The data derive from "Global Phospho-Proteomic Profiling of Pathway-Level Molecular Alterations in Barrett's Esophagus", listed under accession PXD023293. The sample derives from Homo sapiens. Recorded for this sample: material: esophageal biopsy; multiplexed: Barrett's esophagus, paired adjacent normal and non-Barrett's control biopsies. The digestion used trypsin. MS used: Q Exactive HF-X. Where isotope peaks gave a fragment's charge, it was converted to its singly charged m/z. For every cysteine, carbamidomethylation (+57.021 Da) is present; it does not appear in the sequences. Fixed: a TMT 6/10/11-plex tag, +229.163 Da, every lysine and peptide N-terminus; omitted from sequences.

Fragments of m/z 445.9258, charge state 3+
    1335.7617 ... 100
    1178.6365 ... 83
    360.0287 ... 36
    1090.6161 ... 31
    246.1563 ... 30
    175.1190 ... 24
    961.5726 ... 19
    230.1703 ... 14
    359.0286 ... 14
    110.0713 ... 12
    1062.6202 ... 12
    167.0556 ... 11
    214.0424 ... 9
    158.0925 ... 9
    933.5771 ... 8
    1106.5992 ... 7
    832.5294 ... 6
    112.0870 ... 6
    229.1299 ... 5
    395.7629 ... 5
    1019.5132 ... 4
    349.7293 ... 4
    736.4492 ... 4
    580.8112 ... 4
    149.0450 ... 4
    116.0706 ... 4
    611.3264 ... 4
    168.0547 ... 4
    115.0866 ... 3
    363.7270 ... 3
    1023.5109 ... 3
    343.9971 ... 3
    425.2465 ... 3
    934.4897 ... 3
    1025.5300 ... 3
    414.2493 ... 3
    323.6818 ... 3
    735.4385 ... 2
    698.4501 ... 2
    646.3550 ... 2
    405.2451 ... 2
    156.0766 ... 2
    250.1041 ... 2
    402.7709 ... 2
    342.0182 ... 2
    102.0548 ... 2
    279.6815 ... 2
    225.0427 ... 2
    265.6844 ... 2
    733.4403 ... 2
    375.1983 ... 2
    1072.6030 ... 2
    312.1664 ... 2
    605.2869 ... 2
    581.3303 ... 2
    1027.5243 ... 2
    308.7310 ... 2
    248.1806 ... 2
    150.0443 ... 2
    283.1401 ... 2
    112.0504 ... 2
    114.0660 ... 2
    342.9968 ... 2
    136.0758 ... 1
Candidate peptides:
* GKSTEEAR (very high)
Modifications: only the fixed ones
Calculated mass: 1334.7560 Da
Share of listed intensity explained: 50%
Backbone bonds with an ion: 5 of 7
Source protein: Glucose-6-phosphate isomerase (GPI, P06744)
Neutral mass: 1334.756 Da
Residues the ladder does not order: G1-S3
Ion assignments: {"y1": 175.1190, "y2": 246.1563, "y3": 375.1983, "y5": 605.2869, "b4": 832.5294, "b5": 961.5726, "b6": 1090.6161, "b7++": 581.3303, "y1-NH3": 158.0925, "y2-NH3": 229.1299, "b6-H2O": 1072.6030, "a5": 933.5771, "a6": 1062.6202, "precursor": 1335.7617, "immonium E": 102.0548, "immonium R-NH3": 112.0870, "cleaved tag": 230.1703}